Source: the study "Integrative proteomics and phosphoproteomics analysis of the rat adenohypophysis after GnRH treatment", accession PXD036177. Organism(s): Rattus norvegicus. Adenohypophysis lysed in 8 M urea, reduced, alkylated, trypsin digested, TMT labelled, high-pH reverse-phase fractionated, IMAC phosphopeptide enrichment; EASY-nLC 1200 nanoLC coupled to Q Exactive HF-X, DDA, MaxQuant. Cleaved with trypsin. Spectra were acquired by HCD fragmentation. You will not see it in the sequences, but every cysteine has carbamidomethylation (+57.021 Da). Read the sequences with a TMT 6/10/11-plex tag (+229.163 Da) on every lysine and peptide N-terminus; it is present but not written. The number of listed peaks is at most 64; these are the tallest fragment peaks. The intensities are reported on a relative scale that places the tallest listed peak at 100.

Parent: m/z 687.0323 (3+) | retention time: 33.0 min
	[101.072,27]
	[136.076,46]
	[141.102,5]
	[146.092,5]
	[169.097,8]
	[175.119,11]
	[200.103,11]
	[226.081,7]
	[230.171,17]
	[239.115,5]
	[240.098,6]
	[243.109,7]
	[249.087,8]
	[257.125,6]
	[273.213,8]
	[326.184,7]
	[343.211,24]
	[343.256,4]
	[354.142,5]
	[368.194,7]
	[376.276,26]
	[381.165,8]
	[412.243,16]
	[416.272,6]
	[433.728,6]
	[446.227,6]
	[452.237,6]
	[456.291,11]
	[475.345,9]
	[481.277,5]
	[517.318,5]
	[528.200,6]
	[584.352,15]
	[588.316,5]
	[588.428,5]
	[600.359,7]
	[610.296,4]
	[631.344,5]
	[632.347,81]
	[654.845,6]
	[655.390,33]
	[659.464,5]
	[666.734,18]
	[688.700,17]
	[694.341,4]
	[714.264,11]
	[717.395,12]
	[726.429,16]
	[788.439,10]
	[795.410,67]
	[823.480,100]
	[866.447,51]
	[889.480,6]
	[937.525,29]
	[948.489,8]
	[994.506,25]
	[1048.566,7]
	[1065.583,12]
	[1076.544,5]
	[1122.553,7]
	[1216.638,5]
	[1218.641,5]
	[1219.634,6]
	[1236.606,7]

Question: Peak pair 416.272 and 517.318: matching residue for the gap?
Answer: The difference is 101.046, which corresponds to threonine (T), residue mass 101.048.

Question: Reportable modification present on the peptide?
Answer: No, nothing to report.

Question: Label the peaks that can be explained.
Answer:
175.119,y1 +R
343.211,y3 +PA
456.291,y4 +L
584.352,y5 +Q
655.390,y6 +A
726.429,y7 +A
823.480,y8 +P
412.243,y8++
937.525,y9 +N
1065.583,y10 +Q
416.272,b2 +SV
517.318,b3 +T
632.347,b4 +D
795.410,b5 +Y
866.447,b6 +A
994.506,b7 +Q
1236.606,b9 +QN
326.184,y3-NH3
141.102,int. PA-CO
169.097,int. PA
200.103,int. AQ
243.109,int. QN
257.125,int. QQ
368.194,int. PAAQ
481.277,int. PAAQL
101.072,Imm-Q
136.076,Imm-Y
230.171,tag ion

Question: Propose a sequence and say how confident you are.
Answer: SVTDYAQQNPAAQLPAR (near certain)